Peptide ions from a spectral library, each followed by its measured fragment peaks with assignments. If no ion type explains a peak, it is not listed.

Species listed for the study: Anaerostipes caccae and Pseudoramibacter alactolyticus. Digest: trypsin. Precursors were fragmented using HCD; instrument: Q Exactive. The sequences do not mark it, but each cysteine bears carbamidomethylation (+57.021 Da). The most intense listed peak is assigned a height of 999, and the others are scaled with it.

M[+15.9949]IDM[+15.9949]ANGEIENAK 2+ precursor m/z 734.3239
m/z 233.131 intensiteit 999 a2
m/z 129.102 intensiteit 594 y1-H2O
m/z 147.113 intensiteit 423 y1
m/z 1207.497 intensiteit 364 y11
m/z 874.415 intensiteit 282 y8
m/z 1143.518 intensiteit 267 y11-CH4SO
m/z 945.448 intensiteit 266 y9
m/z 218.148 intensiteit 242 y2
m/z 760.380 intensiteit 236 y7
m/z 332.190 intensiteit 220 y3
m/z 261.126 intensiteit 214 b2
m/z 201.124 intensiteit 195 y2-NH3
m/z 574.314 intensiteit 172 y5
m/z 376.153 intensiteit 161 b3
m/z 461.232 intensiteit 147 y4
m/z 130.086 intensiteit 140 y1-NH3
How sure: 99%

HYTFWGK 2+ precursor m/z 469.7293
m/z 110.071 intensiteit 999 immonium H
m/z 129.103 intensiteit 318 y1-H2O
m/z 301.130 intensiteit 282 b2
m/z 84.081 intensiteit 258 immonium K-NH3
m/z 159.091 intensiteit 244 immonium W
m/z 204.134 intensiteit 230 y2
m/z 273.135 intensiteit 202 a2
m/z 147.113 intensiteit 175 y1
m/z 130.086 intensiteit 173 y1-NH3
m/z 390.212 intensiteit 151 y3
m/z 120.081 intensiteit 120 immonium F
m/z 136.076 intensiteit 99 immonium Y
m/z 638.327 intensiteit 91 y5
m/z 74.061 intensiteit 83 immonium T
m/z 186.123 intensiteit 73 y2-H2O
m/z 531.237 intensiteit 71 b4-H2O
m/z 801.388 intensiteit 62 y6
m/z 402.177 intensiteit 59 b3
How sure: 99%